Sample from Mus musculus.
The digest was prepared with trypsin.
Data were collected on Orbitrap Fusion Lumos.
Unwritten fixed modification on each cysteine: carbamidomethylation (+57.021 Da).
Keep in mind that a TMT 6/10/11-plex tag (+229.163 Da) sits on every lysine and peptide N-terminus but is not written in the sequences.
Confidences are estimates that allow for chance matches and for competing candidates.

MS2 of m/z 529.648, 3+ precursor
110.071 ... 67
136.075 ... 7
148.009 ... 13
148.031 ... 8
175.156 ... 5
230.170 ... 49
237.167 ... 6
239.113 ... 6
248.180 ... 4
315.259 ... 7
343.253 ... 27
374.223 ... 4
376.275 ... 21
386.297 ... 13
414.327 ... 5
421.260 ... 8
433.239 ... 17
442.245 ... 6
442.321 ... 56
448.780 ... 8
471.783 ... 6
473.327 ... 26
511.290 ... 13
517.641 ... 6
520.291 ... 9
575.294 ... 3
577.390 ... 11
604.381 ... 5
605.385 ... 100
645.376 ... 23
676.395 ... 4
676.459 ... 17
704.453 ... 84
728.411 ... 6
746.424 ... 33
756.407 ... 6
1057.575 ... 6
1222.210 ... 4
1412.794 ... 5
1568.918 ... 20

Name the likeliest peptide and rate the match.
LVYVHTN(+0.98)GPK - 98%

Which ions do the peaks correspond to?
110.071  imm. H
136.075  imm. Y
230.170  whole tag
237.167  y(2)++
239.113  internal HT
315.259  a(1)
343.253  b(1)
376.275  y(1)
414.327  a(2)
421.260  b(5)++
433.239  y(6)-H2O++
442.245  y(6)++
442.321  b(2)
471.783  b(6)++
473.327  y(2)
520.291  b(7)-H2O++
577.390  a(3)
605.385  b(3)
645.376  y(4)
676.459  a(4)
704.453  b(4)
728.411  y(5)-H2O
746.424  y(5)